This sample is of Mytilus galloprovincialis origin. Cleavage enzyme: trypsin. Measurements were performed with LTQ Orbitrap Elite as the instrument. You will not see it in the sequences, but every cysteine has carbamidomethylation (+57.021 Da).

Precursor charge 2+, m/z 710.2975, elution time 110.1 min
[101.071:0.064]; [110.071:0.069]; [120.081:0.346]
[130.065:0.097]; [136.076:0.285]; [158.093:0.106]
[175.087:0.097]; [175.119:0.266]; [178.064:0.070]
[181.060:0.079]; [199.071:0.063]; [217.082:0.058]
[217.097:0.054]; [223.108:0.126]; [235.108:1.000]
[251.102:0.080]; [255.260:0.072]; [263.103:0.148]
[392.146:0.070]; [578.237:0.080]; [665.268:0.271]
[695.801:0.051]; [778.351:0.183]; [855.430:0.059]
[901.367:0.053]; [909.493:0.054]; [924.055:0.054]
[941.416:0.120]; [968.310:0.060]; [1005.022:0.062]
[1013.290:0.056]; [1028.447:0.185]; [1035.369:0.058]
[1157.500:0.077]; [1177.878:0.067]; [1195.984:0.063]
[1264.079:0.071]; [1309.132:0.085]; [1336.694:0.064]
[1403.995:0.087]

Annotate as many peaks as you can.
{"imm. Q": 101.071, "imm. F": 120.081, "imm. Y": 136.076, "y1-NH3": 158.093, "y1": 175.119, "int. ES-H2O": 199.071, "int. ES": 217.082, "int. SY-CO": 223.108, "a2": 235.108, "int. SY": 251.102, "b2": 263.103, "b3": 392.146, "y4": 578.237, "y5": 665.268, "y6": 778.351, "y7": 941.416, "y8": 1028.447, "y9": 1157.500}

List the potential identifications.
DFESYISCQDR
Posterior probability: 99%